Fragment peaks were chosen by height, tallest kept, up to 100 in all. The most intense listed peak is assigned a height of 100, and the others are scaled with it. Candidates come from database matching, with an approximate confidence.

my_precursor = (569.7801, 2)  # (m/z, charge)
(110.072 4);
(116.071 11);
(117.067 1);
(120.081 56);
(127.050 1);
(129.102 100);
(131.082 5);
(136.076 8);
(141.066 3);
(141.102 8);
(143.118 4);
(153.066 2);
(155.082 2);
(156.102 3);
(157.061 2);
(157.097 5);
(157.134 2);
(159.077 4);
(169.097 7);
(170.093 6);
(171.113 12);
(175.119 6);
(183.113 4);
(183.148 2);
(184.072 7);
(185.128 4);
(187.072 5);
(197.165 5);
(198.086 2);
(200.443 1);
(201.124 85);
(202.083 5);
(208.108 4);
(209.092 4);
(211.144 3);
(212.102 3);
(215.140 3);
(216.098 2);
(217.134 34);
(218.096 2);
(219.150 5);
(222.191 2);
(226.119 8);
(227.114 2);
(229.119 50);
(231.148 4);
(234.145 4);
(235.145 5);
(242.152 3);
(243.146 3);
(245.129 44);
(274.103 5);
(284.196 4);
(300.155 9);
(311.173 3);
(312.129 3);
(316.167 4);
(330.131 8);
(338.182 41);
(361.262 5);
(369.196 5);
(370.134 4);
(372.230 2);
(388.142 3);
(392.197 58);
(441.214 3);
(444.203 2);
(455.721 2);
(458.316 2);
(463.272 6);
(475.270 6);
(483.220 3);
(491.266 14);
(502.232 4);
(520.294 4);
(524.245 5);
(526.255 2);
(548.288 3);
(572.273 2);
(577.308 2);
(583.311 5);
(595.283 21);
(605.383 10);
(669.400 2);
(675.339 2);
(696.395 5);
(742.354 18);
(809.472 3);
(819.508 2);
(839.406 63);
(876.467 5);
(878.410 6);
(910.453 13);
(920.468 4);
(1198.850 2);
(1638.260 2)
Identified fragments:
y1+ 175.119
y2+ 338.182
y4+ 524.245
y5+ 595.283
y6+ 742.354
y7+ 839.406
y8+ 910.453
y8++ 455.721
b2+ 229.119
b3+ 300.155
a2+ 201.124
internal-AP-CO 141.102
internal-IA-CO 157.134
internal-AD-CO 159.077
internal-AP 169.097
internal-IA 185.128
internal-AD 187.072
internal-PF-CO 217.134
internal-PF 245.129
internal-APF 316.167
internal-PFAAD 502.232
Imm-F 120.081
Imm-Y 136.076
Leading candidate: DIAPFAADYR [0.99]
Modifications: none | Formula: C52H75N13O16 | Theoretical neutral mass: 1137.5455 Da | Share of listed intensity explained: 53% | Bonds covered: 7 of 9 | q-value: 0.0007 | Source protein: Uncharacterized protein YyaL (yyaL, P37512) | Location: 645-654 | Observed mass: 1137.546 Da

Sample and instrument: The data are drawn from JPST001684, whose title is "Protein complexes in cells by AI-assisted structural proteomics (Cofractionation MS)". Sample from Bacillus subtilis subsp. subtilis str. 168. Recorded for this sample: strain: 168. Proteolysis was carried out with trypsin. What were the spectra measured on? Q Exactive.